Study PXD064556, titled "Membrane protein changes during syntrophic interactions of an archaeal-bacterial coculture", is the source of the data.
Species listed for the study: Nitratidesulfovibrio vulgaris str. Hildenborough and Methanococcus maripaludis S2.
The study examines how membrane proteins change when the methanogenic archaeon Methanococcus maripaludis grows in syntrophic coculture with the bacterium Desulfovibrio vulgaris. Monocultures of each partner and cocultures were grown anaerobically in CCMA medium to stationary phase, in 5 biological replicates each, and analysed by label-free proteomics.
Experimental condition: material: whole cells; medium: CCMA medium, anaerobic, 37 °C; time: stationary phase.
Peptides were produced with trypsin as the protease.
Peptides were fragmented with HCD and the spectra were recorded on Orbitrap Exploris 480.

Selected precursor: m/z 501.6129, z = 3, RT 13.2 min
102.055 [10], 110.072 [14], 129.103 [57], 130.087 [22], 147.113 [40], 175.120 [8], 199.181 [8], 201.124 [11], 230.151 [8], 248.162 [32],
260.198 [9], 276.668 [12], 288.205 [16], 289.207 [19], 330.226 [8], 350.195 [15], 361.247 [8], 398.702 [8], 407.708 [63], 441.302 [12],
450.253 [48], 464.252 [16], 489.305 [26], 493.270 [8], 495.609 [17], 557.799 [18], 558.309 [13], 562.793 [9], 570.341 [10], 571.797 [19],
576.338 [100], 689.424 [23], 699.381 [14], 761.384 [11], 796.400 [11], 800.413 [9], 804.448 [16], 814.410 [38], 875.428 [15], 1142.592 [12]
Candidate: GRVKEEDISGALTK
Est. probability: 0.99
Runners-up: none close
Modifications: none
Molecular formula: C63H111N19O23
Precursor mass error: +4.6 ppm
Bonds covered: 8 of 13
From protein: Conserved hypothetical archaeal protein (MMP0059, Q6M158)
Residues: 71-84
Protein's organism: Methanococcus maripaludis
Observed mass: 1501.817 Da
Residues the ladder does not order: G1-E5, G10-A11
Peaks accounted for: Imm-E at 102.055, y1-H2O at 129.103, y1-NH3 at 130.087, y1 at 147.113, IS internal at 201.124, y2-H2O at 230.151, y2 at 248.162, b5-H2O²⁺ at 276.668, b6²⁺ at 350.195, y3 at 361.247, b7-H2O²⁺ at 398.702, b7²⁺ at 407.708, b8²⁺ at 464.252, y5 at 489.305, precursor-H2O³⁺ at 495.609, b11-H2O²⁺ at 562.793, b5 at 570.341, b11²⁺ at 571.797, y6 at 576.338, y7 at 689.424, b6 at 699.381, b7-H2O at 796.400, y8 at 804.448, b7 at 814.410, b11 at 1142.592